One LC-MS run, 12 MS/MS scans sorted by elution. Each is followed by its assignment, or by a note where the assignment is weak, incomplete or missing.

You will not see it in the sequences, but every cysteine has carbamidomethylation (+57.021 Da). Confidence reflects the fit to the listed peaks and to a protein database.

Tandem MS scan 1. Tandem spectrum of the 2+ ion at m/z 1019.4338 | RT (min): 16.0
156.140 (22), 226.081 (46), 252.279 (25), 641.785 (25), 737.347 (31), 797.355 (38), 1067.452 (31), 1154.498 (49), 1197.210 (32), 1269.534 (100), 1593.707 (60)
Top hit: ENSNPNLDSSENSSESATR - probable, 90%
Identified fragments: y12 1269.534 | y15 1593.707 | y11 1154.498 | b2-18 226.081 | y15^2 797.355 | y7 737.347 | y10 1067.452

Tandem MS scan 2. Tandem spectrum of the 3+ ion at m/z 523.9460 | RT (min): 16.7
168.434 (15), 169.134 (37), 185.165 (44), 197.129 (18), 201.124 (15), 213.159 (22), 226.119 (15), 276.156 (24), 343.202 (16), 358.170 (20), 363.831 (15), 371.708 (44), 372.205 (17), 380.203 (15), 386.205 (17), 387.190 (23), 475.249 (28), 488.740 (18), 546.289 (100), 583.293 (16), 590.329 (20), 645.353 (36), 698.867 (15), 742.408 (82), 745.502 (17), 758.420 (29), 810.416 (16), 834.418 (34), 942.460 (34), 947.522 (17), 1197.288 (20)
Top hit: NKKNDLDPVAAQEK - probable, 90%
Identified fragments: y5 546.289 | y7 742.408 | y7^2 371.708 | internal PV-28 169.134 | y6 645.353 | y4 475.249 | y2 276.156 | y3-17 387.190 | internal KND 358.170 | internal PV 197.129 | y3-18 386.205 | b5-17 583.293 | b7-18 810.416 | b2-17 226.119

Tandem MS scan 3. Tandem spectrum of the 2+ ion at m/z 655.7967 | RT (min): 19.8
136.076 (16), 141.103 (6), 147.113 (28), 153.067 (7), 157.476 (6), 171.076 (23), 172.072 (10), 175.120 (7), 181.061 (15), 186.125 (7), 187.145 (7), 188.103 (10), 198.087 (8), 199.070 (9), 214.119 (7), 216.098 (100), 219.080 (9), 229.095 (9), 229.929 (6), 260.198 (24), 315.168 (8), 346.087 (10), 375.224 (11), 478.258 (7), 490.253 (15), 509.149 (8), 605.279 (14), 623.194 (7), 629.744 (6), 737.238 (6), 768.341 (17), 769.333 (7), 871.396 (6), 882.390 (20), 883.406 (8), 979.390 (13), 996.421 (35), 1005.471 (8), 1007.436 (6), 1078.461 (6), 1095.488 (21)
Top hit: TNVNNYDDDIK - secure, 99%
Identified fragments: b2 216.098 | y8 996.421 | y1 147.113 | y2 260.198 | y9 1095.488 | y7 882.390 | y6 768.341 | imm Y 136.076 | y4 490.253 | y5 605.279 | y8-17 979.390 | y3 375.224 | a2 188.103 | internal DDD 346.087 | b2-17 199.070 | internal NN 229.095 | b2-18 198.087 | internal YDDD 509.149 | b3 315.168 | internal NV 214.119 | internal NV-28 186.125 | y9-17 1078.461

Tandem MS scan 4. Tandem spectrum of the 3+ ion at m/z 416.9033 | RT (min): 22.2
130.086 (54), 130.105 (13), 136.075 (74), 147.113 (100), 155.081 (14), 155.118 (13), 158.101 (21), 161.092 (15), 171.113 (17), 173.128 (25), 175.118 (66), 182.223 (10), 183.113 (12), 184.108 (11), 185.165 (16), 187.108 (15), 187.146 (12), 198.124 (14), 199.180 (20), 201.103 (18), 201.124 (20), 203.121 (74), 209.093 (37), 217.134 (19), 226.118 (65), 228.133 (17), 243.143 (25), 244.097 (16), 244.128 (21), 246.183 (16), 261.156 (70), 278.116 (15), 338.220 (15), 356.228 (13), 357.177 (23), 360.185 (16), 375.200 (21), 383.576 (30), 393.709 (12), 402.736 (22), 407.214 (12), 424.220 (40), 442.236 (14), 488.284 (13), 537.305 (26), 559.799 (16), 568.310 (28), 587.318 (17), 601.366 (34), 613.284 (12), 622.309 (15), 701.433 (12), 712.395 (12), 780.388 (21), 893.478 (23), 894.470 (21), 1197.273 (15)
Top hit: LNKLNELYNK - secure, 99%
Identified fragments: y1 147.113 | imm Y 136.075 | y2 261.156 | y1-17 130.086 | y3 424.220 | y9^2 568.310 | y4 537.305 | y2-18 243.143 | internal LNE 357.177 | y7 893.478 | y2-17 244.128 | y6 780.388 | b2 228.133 | y9-17^2 559.799 | b3-18 338.220 | b3 356.228 | b6 712.395

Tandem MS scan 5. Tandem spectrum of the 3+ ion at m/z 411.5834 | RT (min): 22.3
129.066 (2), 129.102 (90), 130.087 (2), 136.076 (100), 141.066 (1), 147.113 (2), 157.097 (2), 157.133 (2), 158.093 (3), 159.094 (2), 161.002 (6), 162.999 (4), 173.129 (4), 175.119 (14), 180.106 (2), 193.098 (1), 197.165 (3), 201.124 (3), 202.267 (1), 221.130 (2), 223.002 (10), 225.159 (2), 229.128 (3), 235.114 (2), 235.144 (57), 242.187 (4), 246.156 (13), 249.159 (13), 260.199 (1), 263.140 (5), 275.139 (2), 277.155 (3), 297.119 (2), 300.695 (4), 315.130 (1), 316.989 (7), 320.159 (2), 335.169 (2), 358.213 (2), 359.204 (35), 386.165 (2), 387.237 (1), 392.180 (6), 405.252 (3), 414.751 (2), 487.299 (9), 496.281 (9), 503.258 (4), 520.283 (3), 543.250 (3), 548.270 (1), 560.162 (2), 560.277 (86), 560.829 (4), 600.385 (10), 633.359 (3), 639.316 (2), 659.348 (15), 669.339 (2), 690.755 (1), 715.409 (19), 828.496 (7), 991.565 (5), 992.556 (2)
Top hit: IKYIDIKPSR - secure, 99%
Identified fragments: imm Y 136.076 | y4-18^2 235.144 | y3 359.204 | y6 715.409 | y1 175.119 | internal YI-28 249.159 | y5 600.385 | y4 487.299 | y8^2 496.281 | y7 828.496 | internal YID 392.180 | y8 991.565 | b2 242.187 | y5^2 300.695 | b3 405.252 | b5 633.359 | internal YI 277.155 | y1-17 158.093 | y3^2 180.106 | y7^2 414.751 | y6^2 358.213 | b2-17 225.159 | b3-18 387.237

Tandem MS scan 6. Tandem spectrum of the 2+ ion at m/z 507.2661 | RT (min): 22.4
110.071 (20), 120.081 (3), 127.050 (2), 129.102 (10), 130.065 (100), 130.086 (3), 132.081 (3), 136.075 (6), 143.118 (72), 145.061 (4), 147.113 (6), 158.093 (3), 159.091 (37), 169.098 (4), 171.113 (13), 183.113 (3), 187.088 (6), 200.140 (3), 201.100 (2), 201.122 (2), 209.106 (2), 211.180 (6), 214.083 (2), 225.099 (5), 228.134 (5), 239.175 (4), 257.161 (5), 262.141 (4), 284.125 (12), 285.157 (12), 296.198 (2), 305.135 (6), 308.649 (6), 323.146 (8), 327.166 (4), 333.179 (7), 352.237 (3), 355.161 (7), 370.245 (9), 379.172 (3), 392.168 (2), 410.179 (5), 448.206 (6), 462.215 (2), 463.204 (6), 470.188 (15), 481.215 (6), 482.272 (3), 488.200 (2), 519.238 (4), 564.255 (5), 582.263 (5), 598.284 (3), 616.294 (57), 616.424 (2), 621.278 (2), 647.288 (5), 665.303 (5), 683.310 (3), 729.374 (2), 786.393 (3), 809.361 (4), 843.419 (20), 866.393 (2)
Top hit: GIGGIPADADK - secure, 99%
Identified fragments: a2 143.118 | y6 616.294 | y9 843.419 | internal PADAD 470.188 | b2 171.113 | b4 285.157 | internal PAD 284.125 | y1-18 129.102 | y3 333.179 | internal PADA 355.161 | y4 448.206 | y6^2 308.649 | y1 147.113 | b3 228.134 | a4 257.161 | y5 519.238 | y2 262.141 | y6-18 598.284 | a3 200.140 | y1-17 130.086 | y8 786.393 | y7 729.374

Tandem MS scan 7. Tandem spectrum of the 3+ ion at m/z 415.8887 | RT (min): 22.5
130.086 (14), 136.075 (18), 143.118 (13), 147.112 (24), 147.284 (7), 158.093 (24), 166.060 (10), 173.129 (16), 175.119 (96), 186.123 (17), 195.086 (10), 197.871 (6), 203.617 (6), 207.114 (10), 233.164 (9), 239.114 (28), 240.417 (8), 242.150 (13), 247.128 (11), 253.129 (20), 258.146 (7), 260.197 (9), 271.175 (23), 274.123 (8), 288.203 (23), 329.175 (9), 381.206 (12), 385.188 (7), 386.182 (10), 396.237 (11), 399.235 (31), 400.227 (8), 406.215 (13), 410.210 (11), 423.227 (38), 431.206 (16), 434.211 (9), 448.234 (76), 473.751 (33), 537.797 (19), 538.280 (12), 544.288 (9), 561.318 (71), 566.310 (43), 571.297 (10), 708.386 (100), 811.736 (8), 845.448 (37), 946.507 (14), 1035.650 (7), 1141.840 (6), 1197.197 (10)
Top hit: NGKTHFLCLR - secure, 99%
Identified fragments: y5 708.386 | y1 175.119 | y3 448.234 | y4 561.318 | y9^2 566.310 | y6^2 423.227 | y6 845.448 | y7^2 473.751 | internal TH 239.114 | y1-17 158.093 | y2 288.203 | y2-17 271.175 | y8^2 537.797 | internal GK 186.123 | y3-17 431.206 | prec-17^3 410.210 | internal THF 386.182 | y4-17 544.288 | internal LC 274.123

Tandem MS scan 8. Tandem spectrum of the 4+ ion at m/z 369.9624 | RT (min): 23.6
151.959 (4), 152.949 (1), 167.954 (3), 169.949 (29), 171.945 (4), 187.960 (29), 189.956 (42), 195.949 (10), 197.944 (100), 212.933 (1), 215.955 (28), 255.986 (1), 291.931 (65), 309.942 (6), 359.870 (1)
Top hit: STLVHAISGVHTVR - uncertain, 60%; something else - uncertain, 40%
Identified fragments: none made

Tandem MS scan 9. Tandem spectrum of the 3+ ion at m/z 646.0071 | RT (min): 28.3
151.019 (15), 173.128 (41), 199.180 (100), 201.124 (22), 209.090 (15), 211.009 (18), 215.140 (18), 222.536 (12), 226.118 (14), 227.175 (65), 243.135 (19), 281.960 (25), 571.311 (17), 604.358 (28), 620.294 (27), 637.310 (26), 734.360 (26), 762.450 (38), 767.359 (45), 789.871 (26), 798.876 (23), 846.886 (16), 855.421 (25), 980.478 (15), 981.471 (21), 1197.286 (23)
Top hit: LLIESGTNKNVFTENEK - probable, 90%
Identified fragments: a2 199.180 | b2 227.175 | y6 767.359 | y5 620.294 | y13^2 734.360 | y14-18^2 789.871 | y15^2 855.421 | y14^2 798.876 | internal IE 243.135 | internal IE-28 215.140 | y8 980.478

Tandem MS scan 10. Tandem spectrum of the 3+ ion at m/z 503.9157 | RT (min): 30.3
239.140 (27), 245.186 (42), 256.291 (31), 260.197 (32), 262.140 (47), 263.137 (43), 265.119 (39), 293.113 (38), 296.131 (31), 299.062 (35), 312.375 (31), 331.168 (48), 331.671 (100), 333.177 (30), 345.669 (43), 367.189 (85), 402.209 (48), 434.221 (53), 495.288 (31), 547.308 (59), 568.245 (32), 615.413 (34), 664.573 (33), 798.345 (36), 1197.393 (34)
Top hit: AGSHGASFTFLTADK - probable, 90%
Identified fragments: y5 547.308 | y4 434.221 | y2 262.140 | b9-18 798.345 | b7 568.245 | y3 333.177

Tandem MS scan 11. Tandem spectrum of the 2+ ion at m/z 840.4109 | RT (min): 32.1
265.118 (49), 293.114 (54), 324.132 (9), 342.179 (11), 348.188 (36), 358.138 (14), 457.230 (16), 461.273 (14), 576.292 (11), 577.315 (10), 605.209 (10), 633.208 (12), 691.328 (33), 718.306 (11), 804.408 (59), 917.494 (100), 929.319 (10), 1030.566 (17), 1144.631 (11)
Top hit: YEENNIIIDDINSK - secure, 99%
Identified fragments: y8 917.494 | y7 804.408 | b2 293.114 | a2 265.118 | y3 348.188 | y6 691.328 | y9 1030.566 | internal IIDD 457.230 | y4 461.273 | internal ENN 358.138 | b5-17 633.208 | y5 576.292 | y10 1144.631 | internal NNI 342.179

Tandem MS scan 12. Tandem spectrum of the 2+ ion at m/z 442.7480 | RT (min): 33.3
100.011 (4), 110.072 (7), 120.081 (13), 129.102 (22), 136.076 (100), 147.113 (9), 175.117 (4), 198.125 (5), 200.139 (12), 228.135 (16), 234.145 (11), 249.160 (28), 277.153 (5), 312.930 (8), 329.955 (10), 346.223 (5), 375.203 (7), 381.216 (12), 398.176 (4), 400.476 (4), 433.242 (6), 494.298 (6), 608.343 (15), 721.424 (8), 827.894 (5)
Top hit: YLNLFSK - probable, 95%
Identified fragments: imm Y 136.076 | a2 249.160 | y1-18 129.102 | internal LN 228.135 | y5 608.343 | imm F 120.081 | y3 381.216 | internal LN-28 200.139 | y2 234.145 | y1 147.113 | y6 721.424 | internal NLF 375.203 | y4 494.298 | b2 277.153

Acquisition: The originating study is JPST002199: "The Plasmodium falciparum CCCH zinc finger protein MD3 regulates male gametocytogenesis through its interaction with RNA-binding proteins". Sample details: organism: Plasmodium falciparum. The peptides result from digestion with trypsin. The peptide ions were fragmented by HCD.